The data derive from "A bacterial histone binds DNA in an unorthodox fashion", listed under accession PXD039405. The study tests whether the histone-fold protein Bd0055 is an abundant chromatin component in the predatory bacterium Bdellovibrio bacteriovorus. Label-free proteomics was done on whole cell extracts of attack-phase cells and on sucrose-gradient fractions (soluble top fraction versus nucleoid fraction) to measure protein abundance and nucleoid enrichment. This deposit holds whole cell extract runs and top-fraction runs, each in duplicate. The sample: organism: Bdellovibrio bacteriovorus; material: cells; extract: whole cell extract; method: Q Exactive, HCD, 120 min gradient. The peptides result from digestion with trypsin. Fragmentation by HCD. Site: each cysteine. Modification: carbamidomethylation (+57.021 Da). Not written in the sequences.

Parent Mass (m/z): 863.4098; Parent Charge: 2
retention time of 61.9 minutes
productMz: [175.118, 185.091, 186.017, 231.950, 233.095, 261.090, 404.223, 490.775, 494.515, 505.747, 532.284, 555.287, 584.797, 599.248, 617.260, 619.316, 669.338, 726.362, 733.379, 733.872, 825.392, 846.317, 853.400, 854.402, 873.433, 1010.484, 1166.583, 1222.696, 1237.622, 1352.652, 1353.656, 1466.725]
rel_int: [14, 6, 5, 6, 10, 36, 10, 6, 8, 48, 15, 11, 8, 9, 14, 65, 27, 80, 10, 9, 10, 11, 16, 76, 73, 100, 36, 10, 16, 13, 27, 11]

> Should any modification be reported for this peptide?
No.

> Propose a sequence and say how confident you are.
EMLDAGVHFGHQTQR
Confidence: 99%
Next best: none found

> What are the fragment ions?
175.118 is y_1, 233.095 is a_2, 261.090 is b_2, 404.223 is y_3, 505.747 is y_8²⁺, 532.284 is y_4, 555.287 is y_9²⁺, 599.248 is b_6-H2O, 617.260 is b_6, 619.316 is y_11²⁺, 669.338 is y_5, 726.362 is y_6, 733.379 is y_13²⁺, 825.392 is a_8, 853.400 is b_8, 854.402 is p-H2O²⁺, 873.433 is y_7, 1010.484 is y_8, 1166.583 is y_10, 1237.622 is y_11, 1352.652 is y_12

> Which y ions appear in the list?
y1, y3, y4, y5, y6, y7, y8, y9, y10, y11, y12 and y13.